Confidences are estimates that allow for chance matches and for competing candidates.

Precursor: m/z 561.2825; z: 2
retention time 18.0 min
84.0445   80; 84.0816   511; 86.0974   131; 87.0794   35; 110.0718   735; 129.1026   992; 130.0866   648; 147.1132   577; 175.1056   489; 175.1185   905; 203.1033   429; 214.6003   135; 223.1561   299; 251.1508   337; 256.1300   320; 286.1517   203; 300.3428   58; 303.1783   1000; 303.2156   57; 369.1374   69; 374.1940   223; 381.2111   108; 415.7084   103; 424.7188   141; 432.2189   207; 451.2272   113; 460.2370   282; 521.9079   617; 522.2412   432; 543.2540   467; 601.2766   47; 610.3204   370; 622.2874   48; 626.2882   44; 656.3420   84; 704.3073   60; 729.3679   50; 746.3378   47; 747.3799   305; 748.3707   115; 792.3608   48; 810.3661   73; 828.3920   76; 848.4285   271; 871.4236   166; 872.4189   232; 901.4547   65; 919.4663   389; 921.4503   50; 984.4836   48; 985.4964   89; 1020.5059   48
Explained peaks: y1 +K 147.1132; y3 +SF 381.2111; y5 +TQ 610.3204; y6 +H 747.3799; y6++ 374.1940; y7 +T 848.4285; y7++ 424.7188; y8 +A 919.4663; y8++ 460.2370; y9 +T 1020.5059; b2 +TT 203.1033; b8 828.3920; y1-H2O 129.1026; y1-NH3 130.0866; y6-H2O 729.3679; y7-H2O++ 415.7084; y8-H2O 901.4547; y8-H2O++ 451.2272; b3-H2O 256.1300; a2 175.1056; Q-NH3 immonium 84.0445; K-NH3 immonium 84.0816; H immonium 110.0718
Peptide matches:
1. TTATHTQSFK, probability 0.99
Chemical formula: C48H76N14O17 | Explained intensity: 55% | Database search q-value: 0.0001 | From protein: MAX gene-associated protein (Mga, A2AWL7) | Organism: Mus musculus | Measured neutral mass: 1120.550 Da | Order taken from the database: T6-Q7

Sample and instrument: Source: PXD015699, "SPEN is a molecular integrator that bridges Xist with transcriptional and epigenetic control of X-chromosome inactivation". The specimen is from Mus musculus. Conditions of this sample: material: nuclear extract; extract: GFP-trap immunoprecipitate. Enzyme used for proteolysis: trypsin. Data were collected with HCD fragmentation on Q Exactive HF-X.